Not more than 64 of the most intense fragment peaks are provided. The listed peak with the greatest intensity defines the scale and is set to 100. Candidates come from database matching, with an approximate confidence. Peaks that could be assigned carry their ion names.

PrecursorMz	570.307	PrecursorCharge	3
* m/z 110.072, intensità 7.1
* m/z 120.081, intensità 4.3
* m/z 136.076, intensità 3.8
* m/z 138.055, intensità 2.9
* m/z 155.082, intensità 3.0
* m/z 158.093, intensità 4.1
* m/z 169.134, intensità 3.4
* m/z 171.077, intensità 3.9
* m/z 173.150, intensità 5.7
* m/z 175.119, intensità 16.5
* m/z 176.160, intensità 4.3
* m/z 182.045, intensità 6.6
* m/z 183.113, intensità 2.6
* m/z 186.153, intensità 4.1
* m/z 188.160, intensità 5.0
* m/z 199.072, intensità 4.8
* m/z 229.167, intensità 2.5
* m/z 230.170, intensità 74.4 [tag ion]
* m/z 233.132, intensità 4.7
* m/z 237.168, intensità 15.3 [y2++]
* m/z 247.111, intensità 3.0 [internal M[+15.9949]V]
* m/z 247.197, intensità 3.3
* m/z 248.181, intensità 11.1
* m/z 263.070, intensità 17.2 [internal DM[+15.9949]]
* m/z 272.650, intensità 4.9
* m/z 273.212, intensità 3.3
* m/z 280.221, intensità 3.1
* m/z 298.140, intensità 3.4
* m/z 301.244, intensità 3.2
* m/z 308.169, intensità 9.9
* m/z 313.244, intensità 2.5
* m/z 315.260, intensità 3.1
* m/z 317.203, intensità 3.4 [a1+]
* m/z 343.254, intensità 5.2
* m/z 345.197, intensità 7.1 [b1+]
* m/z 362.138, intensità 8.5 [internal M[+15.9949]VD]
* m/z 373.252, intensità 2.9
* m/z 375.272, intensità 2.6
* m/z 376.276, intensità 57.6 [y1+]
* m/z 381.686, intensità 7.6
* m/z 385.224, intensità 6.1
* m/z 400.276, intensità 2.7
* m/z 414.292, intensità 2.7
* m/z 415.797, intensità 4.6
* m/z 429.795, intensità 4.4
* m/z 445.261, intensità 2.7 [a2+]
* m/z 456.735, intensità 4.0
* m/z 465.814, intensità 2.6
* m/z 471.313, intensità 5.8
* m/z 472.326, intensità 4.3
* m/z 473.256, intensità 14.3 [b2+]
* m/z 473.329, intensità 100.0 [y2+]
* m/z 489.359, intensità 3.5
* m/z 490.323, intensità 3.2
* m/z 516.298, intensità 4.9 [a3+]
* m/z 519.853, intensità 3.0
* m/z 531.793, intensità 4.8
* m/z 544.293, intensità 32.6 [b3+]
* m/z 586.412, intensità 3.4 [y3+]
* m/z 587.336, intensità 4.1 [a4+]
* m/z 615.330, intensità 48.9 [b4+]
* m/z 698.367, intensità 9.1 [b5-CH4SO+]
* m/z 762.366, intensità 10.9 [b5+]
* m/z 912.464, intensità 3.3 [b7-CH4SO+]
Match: [+229.1629]-DQAAM[+15.9949]VDM[+15.9949]LPK[+229.1629] (firm, 99%)
Modified residues: a TMT 6/10/11-plex tag on the N-terminus, oxidation on M5, oxidation on M8 and a TMT 6/10/11-plex tag on K11; Formula: C67[13C]8H127N15[15N]2O23S2; Monoisotopic mass: 1707.8941 Da; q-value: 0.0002; Observed mass: 1707.899 Da

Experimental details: Derived from Emiliania huxleyi. Cells sonicated in SDS buffer, FASP/on-filter tryptic digest, TMT labelling, C18 desalting; nanoLC (EASY-nLC 1000, C18, 4 h gradient) on Q Exactive HF. Peptides were produced with trypsin as the protease. Precursors were fragmented using HCD; instrument: Q Exactive HF.